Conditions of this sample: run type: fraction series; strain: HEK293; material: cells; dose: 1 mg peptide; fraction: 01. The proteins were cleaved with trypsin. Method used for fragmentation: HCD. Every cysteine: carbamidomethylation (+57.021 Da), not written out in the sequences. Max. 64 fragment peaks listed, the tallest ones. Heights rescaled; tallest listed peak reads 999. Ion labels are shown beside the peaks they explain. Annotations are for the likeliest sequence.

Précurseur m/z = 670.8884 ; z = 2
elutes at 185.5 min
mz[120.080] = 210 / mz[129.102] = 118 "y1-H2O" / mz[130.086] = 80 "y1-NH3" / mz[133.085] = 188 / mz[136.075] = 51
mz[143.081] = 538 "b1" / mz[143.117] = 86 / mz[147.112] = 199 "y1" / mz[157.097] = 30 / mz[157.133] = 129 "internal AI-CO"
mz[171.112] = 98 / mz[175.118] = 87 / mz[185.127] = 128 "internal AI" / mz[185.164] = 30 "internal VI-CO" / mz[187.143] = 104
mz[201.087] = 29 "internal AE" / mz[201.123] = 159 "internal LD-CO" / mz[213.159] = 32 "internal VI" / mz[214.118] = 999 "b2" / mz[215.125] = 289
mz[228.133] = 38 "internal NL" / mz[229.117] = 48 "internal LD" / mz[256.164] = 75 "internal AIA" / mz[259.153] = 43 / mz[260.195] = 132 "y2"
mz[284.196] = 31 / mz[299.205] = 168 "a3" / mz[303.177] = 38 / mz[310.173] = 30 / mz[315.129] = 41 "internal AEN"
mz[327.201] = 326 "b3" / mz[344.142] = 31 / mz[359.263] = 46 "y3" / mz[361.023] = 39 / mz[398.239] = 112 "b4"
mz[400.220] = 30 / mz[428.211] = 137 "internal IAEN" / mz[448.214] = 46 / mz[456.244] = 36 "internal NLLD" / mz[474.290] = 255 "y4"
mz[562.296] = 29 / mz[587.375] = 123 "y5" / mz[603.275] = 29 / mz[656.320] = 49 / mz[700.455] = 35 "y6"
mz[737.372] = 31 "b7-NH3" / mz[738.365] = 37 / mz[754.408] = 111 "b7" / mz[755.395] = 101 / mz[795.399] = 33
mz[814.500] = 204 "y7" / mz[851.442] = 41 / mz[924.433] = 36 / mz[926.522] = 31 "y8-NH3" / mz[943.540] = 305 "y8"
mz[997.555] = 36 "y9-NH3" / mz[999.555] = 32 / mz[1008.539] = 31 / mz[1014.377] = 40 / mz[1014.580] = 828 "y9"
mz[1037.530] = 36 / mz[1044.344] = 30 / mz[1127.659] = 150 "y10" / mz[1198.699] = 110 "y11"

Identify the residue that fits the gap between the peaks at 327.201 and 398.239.
Subtraction gives 71.038, which matches the residue mass of alanine (A) (71.037).

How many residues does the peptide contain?
It has 12 residues.

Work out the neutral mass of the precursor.
M = (m/z − 1.00728) × 2 = 1339.762 Da.

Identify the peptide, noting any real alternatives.
(carb)-VAIAENLLDVIK, firm